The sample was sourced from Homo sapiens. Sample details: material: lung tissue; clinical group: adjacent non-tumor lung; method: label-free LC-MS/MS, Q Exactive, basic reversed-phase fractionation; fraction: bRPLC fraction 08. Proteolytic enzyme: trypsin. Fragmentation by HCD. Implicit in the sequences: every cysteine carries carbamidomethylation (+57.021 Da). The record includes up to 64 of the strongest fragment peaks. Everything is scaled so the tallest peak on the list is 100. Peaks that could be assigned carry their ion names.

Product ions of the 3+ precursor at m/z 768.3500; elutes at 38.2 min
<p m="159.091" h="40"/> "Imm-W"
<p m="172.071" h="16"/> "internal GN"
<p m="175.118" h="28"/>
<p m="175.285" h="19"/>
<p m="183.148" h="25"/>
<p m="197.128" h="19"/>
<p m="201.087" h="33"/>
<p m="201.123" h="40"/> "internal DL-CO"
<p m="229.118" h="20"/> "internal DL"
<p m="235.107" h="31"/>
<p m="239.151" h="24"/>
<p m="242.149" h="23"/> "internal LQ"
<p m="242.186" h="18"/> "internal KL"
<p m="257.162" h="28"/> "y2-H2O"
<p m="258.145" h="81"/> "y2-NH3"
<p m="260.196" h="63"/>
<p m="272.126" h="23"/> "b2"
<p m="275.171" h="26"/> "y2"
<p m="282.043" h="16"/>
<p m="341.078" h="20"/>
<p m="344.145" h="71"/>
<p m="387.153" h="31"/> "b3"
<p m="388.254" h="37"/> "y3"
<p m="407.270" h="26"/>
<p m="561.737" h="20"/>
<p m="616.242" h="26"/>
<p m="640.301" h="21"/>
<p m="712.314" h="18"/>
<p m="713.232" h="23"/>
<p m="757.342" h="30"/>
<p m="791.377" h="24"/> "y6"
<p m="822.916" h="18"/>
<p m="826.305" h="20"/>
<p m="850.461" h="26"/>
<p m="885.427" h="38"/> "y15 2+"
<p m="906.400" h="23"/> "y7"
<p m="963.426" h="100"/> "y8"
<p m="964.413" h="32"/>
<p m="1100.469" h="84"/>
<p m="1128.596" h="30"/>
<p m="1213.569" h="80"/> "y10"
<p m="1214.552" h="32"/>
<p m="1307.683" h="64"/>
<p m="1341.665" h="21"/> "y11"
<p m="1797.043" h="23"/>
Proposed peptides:
1. (carb)-VEDFGNAWKLHGDCQDLQK (90%)
Modified residues: carbamylation on the N-terminus | Monoisotopic mass: 2302.0437 Da | Matched intensity: 44% | Organism: Homo sapiens | Stretches of unproven order: V1-E2, G5-W8, L10-H11, C14-D16, Q18-K19